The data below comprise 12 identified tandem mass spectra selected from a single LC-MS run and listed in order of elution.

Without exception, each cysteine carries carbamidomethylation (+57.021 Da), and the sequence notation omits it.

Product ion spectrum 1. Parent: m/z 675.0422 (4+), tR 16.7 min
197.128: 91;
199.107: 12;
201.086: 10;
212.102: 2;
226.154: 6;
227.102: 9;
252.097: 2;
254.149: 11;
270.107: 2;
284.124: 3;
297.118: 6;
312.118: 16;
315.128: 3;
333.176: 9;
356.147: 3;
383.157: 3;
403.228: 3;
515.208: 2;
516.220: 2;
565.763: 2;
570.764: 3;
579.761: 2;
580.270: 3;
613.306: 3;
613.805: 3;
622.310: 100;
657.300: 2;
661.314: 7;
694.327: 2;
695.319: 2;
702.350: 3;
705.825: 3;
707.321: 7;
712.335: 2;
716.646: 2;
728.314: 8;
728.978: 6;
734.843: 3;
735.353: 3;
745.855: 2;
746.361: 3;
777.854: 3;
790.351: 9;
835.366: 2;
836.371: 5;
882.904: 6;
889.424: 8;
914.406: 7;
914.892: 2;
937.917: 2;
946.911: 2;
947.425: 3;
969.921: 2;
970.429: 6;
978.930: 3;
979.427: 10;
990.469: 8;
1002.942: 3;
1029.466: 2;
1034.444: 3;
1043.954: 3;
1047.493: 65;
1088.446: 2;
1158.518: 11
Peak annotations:
ion	m/z
b3-H2O	312.118
b2	201.086
y3	333.176
y20³⁺	728.314
y17²⁺	914.406
b4-H2O	383.157
y14²⁺	777.854
y18²⁺	978.930
y12²⁺	705.825
y7-CH4SO	746.361
y19-H2O²⁺	1034.444
y18-H2O²⁺	969.921
y9	1088.446
y11²⁺	657.300
b5	515.208
y14-CH4SO²⁺	745.855
y15²⁺	835.366
Suggested sequence: EAEANPEEGTDSGPPKDYSM(+15.99)KDGEK
Reliability: high, 90%
Not ruled out: nothing close
Modifications: oxidation on M20; Formula: C110H169N29O48S; Observed mass: 2696.140 Da

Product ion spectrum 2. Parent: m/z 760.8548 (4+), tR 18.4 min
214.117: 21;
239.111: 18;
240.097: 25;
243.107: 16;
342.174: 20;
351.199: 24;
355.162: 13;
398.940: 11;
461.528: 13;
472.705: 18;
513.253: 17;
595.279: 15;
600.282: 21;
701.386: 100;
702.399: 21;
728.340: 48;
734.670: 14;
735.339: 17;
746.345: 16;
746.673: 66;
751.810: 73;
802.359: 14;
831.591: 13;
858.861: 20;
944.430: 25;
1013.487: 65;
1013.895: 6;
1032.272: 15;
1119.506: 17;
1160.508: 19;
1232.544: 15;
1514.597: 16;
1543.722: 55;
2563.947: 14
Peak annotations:
ion	m/z
y7	728.340
y9	944.430
y5	600.282
b2	214.117
b3	342.174
y17²⁺	858.861
y11	1160.508
y9²⁺	472.705
y4	513.253
y22³⁺	746.345
Suggested sequence: VNQYLADPHSAKPASETATDSEGASHSNR
Reliability: high, 90%
Not ruled out: nothing close
Modifications: none; Formula: C125H194N40O49; Observed mass: 3039.390 Da

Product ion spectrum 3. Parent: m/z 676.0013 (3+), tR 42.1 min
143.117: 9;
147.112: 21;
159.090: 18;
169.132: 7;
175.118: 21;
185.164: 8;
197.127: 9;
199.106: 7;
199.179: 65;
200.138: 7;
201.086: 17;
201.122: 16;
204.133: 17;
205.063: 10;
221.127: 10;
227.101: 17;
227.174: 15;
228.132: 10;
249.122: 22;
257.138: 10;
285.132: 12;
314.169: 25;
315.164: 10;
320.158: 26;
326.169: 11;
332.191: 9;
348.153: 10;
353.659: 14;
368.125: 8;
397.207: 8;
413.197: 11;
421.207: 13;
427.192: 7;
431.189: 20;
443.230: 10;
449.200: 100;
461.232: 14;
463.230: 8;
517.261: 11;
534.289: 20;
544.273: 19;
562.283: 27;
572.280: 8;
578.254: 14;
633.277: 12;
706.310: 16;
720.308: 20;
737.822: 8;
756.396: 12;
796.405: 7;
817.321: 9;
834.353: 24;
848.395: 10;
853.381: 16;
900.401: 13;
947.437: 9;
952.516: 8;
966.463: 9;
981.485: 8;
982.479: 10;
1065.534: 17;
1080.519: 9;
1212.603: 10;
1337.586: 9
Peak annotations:
ion	m/z
a2	199.179
y8	834.353
y1	147.112
y7	720.308
y2	204.133
internal PEVHDQ	706.310
b2	227.174
internal PEVHD	578.254
y4	461.232
y16²⁺	900.401
y6	633.277
internal PEV	326.169
y3-NH3	315.164
y3	332.191
y9	947.437
y8-NH3	817.321
y12	1337.586
y13²⁺	737.822
Suggested sequence: ILPEVHDQFLNSGDEQGK
Reliability: very high, 99%
Not ruled out: nothing close
Modifications: none; Formula: C88H136N24O31; Observed mass: 2024.982 Da

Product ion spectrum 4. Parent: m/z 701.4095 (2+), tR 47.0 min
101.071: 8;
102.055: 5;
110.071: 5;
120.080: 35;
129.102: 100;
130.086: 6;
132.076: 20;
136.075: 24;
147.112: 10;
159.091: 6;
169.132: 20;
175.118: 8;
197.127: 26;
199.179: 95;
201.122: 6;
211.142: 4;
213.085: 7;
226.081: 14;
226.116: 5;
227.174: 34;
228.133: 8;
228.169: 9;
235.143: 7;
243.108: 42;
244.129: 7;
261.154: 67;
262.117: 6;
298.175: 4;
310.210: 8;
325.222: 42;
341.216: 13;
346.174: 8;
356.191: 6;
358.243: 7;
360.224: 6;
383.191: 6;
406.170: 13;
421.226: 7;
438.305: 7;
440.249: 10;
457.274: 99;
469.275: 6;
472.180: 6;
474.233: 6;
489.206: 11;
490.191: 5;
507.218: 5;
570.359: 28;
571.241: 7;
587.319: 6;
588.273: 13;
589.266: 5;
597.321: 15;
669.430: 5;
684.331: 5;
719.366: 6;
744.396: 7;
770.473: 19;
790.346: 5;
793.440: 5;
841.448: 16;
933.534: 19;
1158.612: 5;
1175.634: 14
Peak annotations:
ion	m/z
y4	457.274
a2	199.179
y2	261.154
internal PVK	325.222
internal NQ	243.108
b2	227.174
y5	570.359
internal PV	197.127
imm(Y)	136.075
internal PV-CO	169.132
y7	770.473
y8	933.534
y10	1175.634
internal NQY	406.170
b3	341.216
y4-NH3	440.249
internal VK	228.169
internal VLP	310.210
internal IN	228.133
imm(Q)	101.071
internal LPVK	438.305
y2-NH3	244.129
internal INQ	356.191
b4	469.275
y3	360.224
internal TV	201.122
internal NQYT	507.218
y6	669.430
y10-NH3	1158.612
internal LP	211.142
Suggested sequence: LINQYTVLPVKN
Reliability: very high, 99%
Not ruled out: nothing close
Modifications: none; Formula: C65H108N16O18; Observed mass: 1400.804 Da

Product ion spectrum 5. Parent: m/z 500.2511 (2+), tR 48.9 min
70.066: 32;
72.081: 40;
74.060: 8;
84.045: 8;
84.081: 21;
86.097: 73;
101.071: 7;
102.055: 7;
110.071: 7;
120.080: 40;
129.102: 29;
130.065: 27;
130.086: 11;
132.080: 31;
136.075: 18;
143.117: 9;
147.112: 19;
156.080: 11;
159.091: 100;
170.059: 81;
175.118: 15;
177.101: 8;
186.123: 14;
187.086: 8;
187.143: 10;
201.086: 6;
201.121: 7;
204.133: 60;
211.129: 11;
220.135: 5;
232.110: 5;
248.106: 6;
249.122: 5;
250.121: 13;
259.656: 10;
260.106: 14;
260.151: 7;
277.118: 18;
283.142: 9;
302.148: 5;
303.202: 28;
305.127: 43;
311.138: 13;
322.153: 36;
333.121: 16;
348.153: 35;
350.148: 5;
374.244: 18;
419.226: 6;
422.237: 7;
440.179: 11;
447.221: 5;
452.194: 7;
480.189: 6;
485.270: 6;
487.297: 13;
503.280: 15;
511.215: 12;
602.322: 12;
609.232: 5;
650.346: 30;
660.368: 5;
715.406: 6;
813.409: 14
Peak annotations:
ion	m/z
imm(W)	159.091
y2	204.133
imm(F)	120.080
imm(V)	72.081
a2	322.153
internal FEA	348.153
y6	650.346
y1-H2O	129.102
y3	303.202
imm(K-NH3)	84.081
y1	147.112
imm(Y)	136.075
y5	503.280
y7	813.409
y2-H2O	186.123
internal YFEA	511.215
y1-NH3	130.086
internal YFE	440.179
imm(E-H2O)	84.045
imm(E)	102.055
y5-H2O	485.270
b2	350.148
internal FEAV	447.221
Suggested sequence: WYFEAVGK
Reliability: very high, 99%
Not ruled out: nothing close
Modifications: none; Formula: C50H66N10O12; Observed mass: 998.488 Da

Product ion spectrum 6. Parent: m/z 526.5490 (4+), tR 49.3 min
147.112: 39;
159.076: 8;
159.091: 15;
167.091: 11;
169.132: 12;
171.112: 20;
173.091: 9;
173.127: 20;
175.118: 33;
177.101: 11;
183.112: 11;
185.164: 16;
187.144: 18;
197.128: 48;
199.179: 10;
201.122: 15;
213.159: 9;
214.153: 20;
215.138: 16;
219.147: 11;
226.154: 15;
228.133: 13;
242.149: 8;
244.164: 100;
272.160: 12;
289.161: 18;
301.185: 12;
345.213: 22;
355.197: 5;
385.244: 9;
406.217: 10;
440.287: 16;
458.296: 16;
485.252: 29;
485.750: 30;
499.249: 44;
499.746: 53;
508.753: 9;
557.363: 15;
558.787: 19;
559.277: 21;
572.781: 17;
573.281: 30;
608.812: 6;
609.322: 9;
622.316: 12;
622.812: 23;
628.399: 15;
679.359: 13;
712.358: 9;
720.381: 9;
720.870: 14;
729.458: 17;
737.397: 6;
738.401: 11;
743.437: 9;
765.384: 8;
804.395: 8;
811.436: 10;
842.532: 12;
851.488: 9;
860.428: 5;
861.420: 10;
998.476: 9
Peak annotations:
ion	m/z
y2	244.164
b9-NH3²⁺	499.746
internal LT-H2O	197.128
b9-H2O²⁺	499.249
y1	147.112
b10-NH3²⁺	573.281
b11-NH3²⁺	622.812
y3	345.213
a2	214.153
internal LG	171.112
internal LT-CO	187.144
b10-H2O²⁺	572.781
internal VL-CO	185.164
y4-H2O	440.287
internal LT	215.138
y4	458.296
y6	628.399
y2-H2O	226.154
y5	557.363
b12-NH3²⁺	679.359
y8	842.532
internal TAV	272.160
b11-H2O²⁺	622.316
b8-NH3	861.420
b9-NH3	998.476
internal TA	173.091
internal VLTA	385.244
internal VL	213.159
b7-NH3	804.395
b2	242.149
b8-H2O	860.428
Suggested sequence: QIQSNHLGHFVLTAVLTPK
Reliability: very high, 99%
Not ruled out: nothing close
Modifications: none; Formula: C96H155N27O26; Observed mass: 2102.167 Da

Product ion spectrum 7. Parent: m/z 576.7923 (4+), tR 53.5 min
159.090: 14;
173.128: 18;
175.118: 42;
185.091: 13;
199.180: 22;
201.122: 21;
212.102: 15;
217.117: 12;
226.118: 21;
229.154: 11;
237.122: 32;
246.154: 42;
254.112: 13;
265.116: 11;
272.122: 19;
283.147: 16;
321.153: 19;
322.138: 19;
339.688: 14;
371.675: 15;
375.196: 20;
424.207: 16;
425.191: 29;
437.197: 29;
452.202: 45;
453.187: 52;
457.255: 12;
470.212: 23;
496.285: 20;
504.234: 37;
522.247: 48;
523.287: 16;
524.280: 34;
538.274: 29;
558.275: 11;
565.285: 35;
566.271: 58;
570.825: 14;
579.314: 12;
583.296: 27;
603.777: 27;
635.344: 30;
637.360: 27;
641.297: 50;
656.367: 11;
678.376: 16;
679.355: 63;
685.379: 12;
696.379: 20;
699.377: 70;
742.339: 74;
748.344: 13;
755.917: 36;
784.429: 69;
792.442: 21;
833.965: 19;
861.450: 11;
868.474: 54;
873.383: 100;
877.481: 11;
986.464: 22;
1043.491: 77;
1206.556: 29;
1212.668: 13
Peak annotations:
ion	m/z
y7	873.383
y9	1043.491
y6	742.339
b6-NH3	679.355
b5-NH3	566.271
b4-NH3	453.187
y5	641.297
y9²⁺	522.247
b4-H2O	452.202
y1	175.118
y2	246.154
y4	504.234
b5-H2O	565.285
internal TY-CO	237.122
y10	1206.556
y7²⁺	437.197
y10²⁺	603.777
b5	583.296
b4	470.212
y8	986.464
internal IS	201.122
b7-NH3	792.442
b6	696.379
y3	375.196
internal TYG	322.138
y5²⁺	321.153
internal IS-CO	173.128
b5-H2O²⁺	283.147
b6-H2O	678.376
y6²⁺	371.675
b6-H2O²⁺	339.688
y13²⁺	748.344
internal TY	265.116
Suggested sequence: QFGHILISTTYGIMTHEEAR
Reliability: very high, 99%
Not ruled out: nothing close
Modifications: none; Formula: C102H158N28O31S; Observed mass: 2303.140 Da

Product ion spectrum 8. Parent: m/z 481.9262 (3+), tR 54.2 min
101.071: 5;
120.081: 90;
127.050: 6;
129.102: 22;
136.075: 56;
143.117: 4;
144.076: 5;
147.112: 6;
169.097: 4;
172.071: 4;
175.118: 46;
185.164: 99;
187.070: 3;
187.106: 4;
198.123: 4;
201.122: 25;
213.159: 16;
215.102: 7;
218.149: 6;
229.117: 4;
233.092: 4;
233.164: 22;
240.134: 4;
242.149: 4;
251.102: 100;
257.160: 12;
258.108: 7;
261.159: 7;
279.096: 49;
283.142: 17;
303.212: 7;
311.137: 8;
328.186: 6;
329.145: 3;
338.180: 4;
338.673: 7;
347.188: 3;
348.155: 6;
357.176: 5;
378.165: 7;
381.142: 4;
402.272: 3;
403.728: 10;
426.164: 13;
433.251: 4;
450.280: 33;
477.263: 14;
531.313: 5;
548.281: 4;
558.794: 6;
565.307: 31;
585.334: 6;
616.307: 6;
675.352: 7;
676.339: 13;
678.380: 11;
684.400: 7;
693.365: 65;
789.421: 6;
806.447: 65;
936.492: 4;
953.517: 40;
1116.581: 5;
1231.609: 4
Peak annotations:
ion	m/z
internal DY-CO	251.102
a2	185.164
imm(F)	120.081
y5	693.365
y6	806.447
imm(Y)	136.075
internal DY	279.096
y1	175.118
y7	953.517
y3	450.280
y4	565.307
internal FL-CO	233.164
internal YF-CO	283.142
b2	213.159
y7²⁺	477.263
internal DYF	426.164
y5-NH3	676.339
y6²⁺	403.728
internal YF	311.137
internal FL	261.159
internal VDY	378.165
y2	303.212
y5-H2O	675.352
internal VD	215.102
y5-NH3²⁺	338.673
y8²⁺	558.794
b3	328.186
y9²⁺	616.307
y6-NH3	789.421
internal LQD	357.176
imm(Q)	101.071
y8	1116.581
internal LQ	242.149
y4-NH3	548.281
y5-H2O²⁺	338.180
internal VD-CO	187.106
y7-NH3	936.492
y9	1231.609
y3-NH3	433.251
y5²⁺	347.188
Suggested sequence: LVDYFLQDFKR
Reliability: very high, 99%
Not ruled out: nothing close
Modifications: none; Formula: C69H102N16O18; Observed mass: 1442.757 Da

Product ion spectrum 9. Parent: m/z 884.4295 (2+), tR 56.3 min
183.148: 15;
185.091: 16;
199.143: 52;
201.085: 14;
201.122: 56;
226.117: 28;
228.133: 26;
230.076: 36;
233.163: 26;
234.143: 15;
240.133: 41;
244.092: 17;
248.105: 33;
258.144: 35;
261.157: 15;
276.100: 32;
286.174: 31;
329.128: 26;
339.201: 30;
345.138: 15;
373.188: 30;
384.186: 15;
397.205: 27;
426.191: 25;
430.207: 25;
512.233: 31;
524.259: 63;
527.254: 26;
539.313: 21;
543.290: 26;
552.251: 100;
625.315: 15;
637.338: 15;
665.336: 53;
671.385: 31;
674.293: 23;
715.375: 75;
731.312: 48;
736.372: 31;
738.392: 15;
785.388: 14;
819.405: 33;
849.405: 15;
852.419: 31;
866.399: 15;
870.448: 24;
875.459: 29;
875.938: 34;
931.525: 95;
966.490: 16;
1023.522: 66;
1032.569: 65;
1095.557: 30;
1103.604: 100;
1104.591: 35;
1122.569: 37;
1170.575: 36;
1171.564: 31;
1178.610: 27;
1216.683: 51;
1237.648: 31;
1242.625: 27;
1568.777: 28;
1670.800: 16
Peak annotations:
ion	m/z
prec-CH4SO²⁺	852.419
y4	512.233
y9	1095.557
y3	397.205
y10	1242.625
y8	966.490
y5	625.315
y2	234.143
y6	738.392
Suggested sequence: YSM(+15.99)KFEDILLDYSK
Reliability: high, 90%
Not ruled out: nothing close
Modifications: oxidation on M3; Formula: C81H122N16O26S; Observed mass: 1766.844 Da

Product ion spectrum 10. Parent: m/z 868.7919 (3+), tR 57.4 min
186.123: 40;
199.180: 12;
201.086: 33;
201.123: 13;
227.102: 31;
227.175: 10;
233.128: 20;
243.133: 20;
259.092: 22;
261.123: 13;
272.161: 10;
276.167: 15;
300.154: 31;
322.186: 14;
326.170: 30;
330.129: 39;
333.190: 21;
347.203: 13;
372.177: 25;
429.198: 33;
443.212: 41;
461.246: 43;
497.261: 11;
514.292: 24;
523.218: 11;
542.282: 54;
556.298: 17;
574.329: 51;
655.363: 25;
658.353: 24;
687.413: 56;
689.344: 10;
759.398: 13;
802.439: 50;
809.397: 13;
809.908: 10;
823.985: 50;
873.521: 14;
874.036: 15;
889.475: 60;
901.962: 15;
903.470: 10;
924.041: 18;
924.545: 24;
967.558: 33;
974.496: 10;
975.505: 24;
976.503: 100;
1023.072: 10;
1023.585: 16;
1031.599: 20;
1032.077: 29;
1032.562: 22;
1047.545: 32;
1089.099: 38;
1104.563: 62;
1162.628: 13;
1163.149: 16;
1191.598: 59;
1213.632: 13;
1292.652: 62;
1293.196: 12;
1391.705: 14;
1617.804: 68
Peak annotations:
ion	m/z
y9	976.503
y16	1617.804
y13	1292.652
y11	1104.563
y8	889.475
y12	1191.598
y6	687.413
b5	542.282
y5	574.329
b7	802.439
y4	461.246
internal AEEL	443.212
internal GK	186.123
internal AEE	330.129
b4	429.198
internal AE	201.086
y10	1047.545
b3	300.154
internal PE	227.102
internal PEV	326.170
internal EEL	372.177
b6	655.363
y19²⁺	975.505
internal EE	259.092
internal FGK	333.190
internal EL	243.133
y2	276.167
b18²⁺	901.962
y14	1391.705
y16²⁺	809.397
internal VT	201.123
y3	347.203
b11	1213.632
internal LI-CO	199.180
internal LI	227.175
a3	272.161
Suggested sequence: VAEELIFGKPEVTSGASSDILNATR
Reliability: very high, 99%
Not ruled out: nothing close
Modifications: none; Formula: C113H186N30O40; Observed mass: 2603.354 Da

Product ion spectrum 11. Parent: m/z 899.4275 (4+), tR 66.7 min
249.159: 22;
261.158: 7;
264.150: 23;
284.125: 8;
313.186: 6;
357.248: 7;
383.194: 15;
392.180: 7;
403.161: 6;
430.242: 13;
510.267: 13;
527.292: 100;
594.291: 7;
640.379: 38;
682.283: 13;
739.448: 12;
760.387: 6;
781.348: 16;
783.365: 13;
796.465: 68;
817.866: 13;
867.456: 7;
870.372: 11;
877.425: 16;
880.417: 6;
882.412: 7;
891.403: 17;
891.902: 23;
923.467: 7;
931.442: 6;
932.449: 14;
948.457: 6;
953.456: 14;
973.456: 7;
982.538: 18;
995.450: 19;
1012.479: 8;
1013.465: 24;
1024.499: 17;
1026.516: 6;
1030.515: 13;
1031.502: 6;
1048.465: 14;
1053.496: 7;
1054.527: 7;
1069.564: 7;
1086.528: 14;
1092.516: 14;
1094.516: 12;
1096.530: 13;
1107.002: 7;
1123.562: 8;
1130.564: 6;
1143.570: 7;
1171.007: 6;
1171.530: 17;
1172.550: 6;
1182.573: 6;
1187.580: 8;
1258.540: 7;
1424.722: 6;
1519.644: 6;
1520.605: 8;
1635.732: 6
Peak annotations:
ion	m/z
y5	527.292
y8	796.465
y6	640.379
b18²⁺	1013.465
y5²⁺	264.150
b16²⁺ 13C	891.902
y9	982.538
b16²⁺	891.403
b15²⁺	817.866
b10	1096.530
y5-NH3	510.267
y4	430.242
y7	739.448
b8	870.372
y10	1069.564
b20²⁺	1171.007
Suggested sequence: ATGETCHIIIDHNGDFPFWEGQSWGVIPPGTR
Reliability: high, 90%
Not ruled out: nothing close
Modifications: only the fixed ones; Formula: C162H232N44O48S; Observed mass: 3593.681 Da

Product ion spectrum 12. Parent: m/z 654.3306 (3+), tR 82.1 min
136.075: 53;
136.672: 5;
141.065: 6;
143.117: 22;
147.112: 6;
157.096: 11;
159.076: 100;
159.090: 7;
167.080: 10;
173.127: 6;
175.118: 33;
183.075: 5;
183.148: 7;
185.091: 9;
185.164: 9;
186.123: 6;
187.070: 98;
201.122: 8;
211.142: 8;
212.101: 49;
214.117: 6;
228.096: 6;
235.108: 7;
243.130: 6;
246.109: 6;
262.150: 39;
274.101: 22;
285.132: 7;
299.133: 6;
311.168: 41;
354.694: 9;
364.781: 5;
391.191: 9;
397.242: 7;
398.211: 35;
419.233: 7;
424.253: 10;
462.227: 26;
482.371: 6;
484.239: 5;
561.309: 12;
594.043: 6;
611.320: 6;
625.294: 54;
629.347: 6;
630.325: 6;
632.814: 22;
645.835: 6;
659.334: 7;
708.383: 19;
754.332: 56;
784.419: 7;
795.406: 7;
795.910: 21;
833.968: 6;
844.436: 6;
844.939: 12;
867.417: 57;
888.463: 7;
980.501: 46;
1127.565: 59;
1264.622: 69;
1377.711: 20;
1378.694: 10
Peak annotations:
ion	m/z
a2	159.076
b2	187.070
y10	1264.622
y9	1127.565
y7	867.417
y6	754.332
y5	625.294
imm(Y)	136.075
internal PN	212.101
y8	980.501
internal PNV	311.168
y2	262.150
y1	175.118
y4	462.227
b3	274.101
y10²⁺	632.814
y13²⁺	795.910
y11	1377.711
internal PNVIH	561.309
y14²⁺ 13C	844.939
internal SP-CO	157.096
internal SP-H2O	167.080
internal PNVI	424.253
y3	391.191
internal SP	185.091
internal YA	235.108
internal HF	285.132
internal NV	214.117
a3	246.109
y14²⁺	844.436
internal LE	243.130
internal SPN	299.133
internal NV-CO	186.123
Suggested sequence: DASPNVIHFLLEYAESR
Reliability: very high, 99%
Not ruled out: nothing close
Modifications: none; Formula: C88H133N23O28; Observed mass: 1959.970 Da

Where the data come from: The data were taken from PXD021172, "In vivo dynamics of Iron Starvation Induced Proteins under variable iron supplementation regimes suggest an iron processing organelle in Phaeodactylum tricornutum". Sample species: Phaeodactylum tricornutum. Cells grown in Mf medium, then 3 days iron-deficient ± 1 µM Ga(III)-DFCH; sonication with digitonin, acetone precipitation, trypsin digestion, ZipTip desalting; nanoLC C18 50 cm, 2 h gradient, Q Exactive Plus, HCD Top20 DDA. Recorded for this sample: material: cells. The proteins had been digested by trypsin. The instrument used was Q Exactive Plus.